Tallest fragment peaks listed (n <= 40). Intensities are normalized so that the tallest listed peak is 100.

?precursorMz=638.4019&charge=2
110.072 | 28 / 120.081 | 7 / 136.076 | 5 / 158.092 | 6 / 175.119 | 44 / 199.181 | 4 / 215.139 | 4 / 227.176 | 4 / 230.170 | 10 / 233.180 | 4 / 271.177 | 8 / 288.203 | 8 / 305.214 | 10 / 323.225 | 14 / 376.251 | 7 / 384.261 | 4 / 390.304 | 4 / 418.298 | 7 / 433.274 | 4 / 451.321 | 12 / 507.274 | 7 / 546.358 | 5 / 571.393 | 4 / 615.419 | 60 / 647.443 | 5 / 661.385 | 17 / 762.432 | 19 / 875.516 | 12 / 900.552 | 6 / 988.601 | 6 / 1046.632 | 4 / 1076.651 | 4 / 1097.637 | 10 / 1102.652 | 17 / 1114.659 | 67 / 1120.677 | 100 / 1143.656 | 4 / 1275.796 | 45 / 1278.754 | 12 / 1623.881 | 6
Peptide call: (+304.21)-AGIDTLLIR (firm)
Formula: C51[13C]7H103N13[15N]2O16
Theoretical neutral mass: 1274.7883 Da
Precursor mass error: +0.8 ppm
Matched intensity: 43%
Protein match: Basement membrane-specific heparan sulfate proteoglycan core protein (HSPG2, P98160)
Position in protein: 1082-1090
Taxon: Homo sapiens
Observed mass: 1274.789 Da
Peptide ends: one end was not made by the enzyme
Order not shown by the fragments: none
Peak assignments:
y1-NH3 158.092
y1 175.119
y2-NH3 271.177
y2 288.203
cleaved tag 305.214
b1 376.251
y3-NH3 384.261
b2 433.274
b3 546.358
y5 615.419
b4 661.385
b5 762.432
b6 875.516
y8 900.552
b7 988.601
prec 1275.796

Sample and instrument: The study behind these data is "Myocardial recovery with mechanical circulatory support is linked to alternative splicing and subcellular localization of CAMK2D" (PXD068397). The origin of the sample is Homo sapiens. Digestion was done with trypsin. Analysis was carried out on Q Exactive HF-X. The software merged each recognised isotope cluster into one peak at charge 1.